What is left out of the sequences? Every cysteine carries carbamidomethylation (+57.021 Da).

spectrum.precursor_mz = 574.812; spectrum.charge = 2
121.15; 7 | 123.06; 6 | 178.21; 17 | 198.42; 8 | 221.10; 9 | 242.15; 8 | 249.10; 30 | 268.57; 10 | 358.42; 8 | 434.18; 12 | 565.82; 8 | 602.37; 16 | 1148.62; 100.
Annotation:
1148.62  p+
249.10  b2+
602.37  y5+
434.18  b4+
221.10  a2+
565.82  p-H2O++
Proposed sequence: (pyro)-QHANIEIGRK
Posterior probability: 90%
Mods: cyclisation to pyroglutamate on the N-terminus | Molecular formula: C49H81N17O15 | Monoisotopic mass: 1147.6098 Da

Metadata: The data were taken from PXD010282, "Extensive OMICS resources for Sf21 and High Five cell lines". Organisms in this study: Spodoptera frugiperda and Trichoplusia ni. Sample details: strain: High Five; material: cells; extract: tryptic peptides, high pH reversed-phase prefractionated; method: MaxQuant Andromeda peak list, HCD FTMS. Protein cleavage by trypsin. Fragment peaks have been charge-reduced to 1+ wherever their charge could be determined.